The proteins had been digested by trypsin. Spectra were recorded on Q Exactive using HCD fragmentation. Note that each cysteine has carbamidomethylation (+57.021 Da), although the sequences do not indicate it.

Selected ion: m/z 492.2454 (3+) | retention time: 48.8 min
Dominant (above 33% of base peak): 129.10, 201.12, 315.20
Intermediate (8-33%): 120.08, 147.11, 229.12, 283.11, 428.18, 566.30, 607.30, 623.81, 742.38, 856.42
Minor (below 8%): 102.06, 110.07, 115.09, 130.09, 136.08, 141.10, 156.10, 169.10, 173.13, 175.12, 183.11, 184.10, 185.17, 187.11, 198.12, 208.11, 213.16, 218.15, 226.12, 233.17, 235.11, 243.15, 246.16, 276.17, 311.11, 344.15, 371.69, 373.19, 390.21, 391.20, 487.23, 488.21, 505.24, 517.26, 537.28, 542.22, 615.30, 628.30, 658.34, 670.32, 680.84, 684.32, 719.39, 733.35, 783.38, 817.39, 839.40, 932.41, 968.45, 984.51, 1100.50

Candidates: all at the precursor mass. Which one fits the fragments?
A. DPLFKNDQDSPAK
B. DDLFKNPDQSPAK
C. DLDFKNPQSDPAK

Which one? C, DLDFKNPQSDPAK.

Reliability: very strong
Assignments: 120.08 [F immonium] | 129.10 [y1-18] | 130.09 [y1-17] | 141.10 [internal PA-28] | 147.11 [y1] | 169.10 [internal PA] | 198.12 [internal PQ-28] | 201.12 [a2] | 218.15 [y2] | 226.12 [internal PQ] | 229.12 [b2] | 243.15 [internal KN] | 276.17 [internal FK] | 315.20 [y3] | 344.15 [b3] | 371.69 [y7^2+] | 390.21 [internal FKN] | 391.20 [internal DFK] | 428.18 [internal PQSD] | 505.24 [internal DFKN] | 517.26 [y5] | 566.30 [y10^2+] | 615.30 [y11-17^2+] | 623.81 [y11^2+] | 628.30 [y6-17] | 733.35 [b6] | 742.38 [y7] | 839.40 [y8-17] | 856.42 [y8] | 984.51 [y9]